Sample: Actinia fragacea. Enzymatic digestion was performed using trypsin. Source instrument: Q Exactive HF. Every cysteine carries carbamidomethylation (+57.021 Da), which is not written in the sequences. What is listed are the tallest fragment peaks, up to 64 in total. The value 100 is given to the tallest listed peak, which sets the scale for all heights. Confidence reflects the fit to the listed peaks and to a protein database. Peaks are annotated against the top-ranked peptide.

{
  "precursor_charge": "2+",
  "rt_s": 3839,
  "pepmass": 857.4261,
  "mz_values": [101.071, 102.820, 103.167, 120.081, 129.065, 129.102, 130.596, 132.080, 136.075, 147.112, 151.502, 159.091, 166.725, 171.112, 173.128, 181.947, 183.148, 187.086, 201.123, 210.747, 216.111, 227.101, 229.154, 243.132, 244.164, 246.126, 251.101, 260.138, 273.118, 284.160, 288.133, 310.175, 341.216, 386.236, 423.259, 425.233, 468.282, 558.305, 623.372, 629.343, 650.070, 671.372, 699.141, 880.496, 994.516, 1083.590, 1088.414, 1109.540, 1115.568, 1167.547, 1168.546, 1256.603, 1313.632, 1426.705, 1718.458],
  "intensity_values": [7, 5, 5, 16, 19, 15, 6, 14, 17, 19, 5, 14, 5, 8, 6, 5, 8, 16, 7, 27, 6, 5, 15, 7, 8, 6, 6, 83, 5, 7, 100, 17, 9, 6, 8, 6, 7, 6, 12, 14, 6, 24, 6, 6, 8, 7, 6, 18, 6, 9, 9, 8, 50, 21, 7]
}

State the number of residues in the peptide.
Peptide length = 14 residues.

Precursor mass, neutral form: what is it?
That works out to 1712.838 Da: (m/z − 1.00728) × 2.

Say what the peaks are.
147.112: y1
310.175: y2
423.259: y3
623.372: y5
994.516: y8
1109.540: y9
1256.603: y10
1313.632: y11
1426.705: y12
288.133: b2
129.102: y1-H2O
260.138: a2
171.112: IG internal
173.128: SL-CO internal
201.123: SL internal
101.071: immonium Q
120.081: immonium F
136.075: immonium Y
159.091: immonium W

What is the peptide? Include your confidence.
TWIGFDDQQSLIYK
Estimated confidence: confident

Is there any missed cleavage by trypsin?
None were missed.

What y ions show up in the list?
y1, y2, y3, y5, y8, y9, y10, y11 and y12.

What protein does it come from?
Acidic mammalian chitinase-like (LOC116305530, A0A6P8IZG9, Actinia tenebrosa), residues 610 to 623.